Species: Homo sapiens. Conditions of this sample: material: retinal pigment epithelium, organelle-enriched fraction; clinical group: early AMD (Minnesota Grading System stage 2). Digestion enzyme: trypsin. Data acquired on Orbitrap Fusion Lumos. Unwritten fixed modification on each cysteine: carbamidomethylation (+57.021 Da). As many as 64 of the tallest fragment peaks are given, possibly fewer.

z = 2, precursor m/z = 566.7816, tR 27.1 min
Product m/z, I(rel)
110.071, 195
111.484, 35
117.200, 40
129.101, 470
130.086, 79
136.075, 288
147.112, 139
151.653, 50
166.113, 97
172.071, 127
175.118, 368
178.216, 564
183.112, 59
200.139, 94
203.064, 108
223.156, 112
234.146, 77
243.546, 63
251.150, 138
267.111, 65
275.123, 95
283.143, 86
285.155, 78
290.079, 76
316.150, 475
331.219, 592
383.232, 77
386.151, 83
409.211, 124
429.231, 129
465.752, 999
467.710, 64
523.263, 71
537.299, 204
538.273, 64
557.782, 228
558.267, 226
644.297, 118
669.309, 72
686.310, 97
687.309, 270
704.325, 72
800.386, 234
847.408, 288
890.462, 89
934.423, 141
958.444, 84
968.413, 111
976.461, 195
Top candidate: SDLLEEDRR, 0.99
PTMs: none; Calculated mass: 1131.5520 Da; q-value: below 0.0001; From protein: Ras-related protein Rab-24 (RAB24, Q969Q5); Protein's organism: Homo sapiens; Observed mass: 1131.549 Da; Stretches of unproven order: none
Matched peaks:
465.752 y7++
331.219 y2
316.150 b3
175.118 y1
687.309 b6
800.386 y6-NH3
557.782 precursor-H2O++
558.267 b5
429.231 b4
409.211 y6++
203.064 b2
686.310 y5-H2O
958.444 b8
704.325 y5
669.309 b6-H2O
523.263 y8++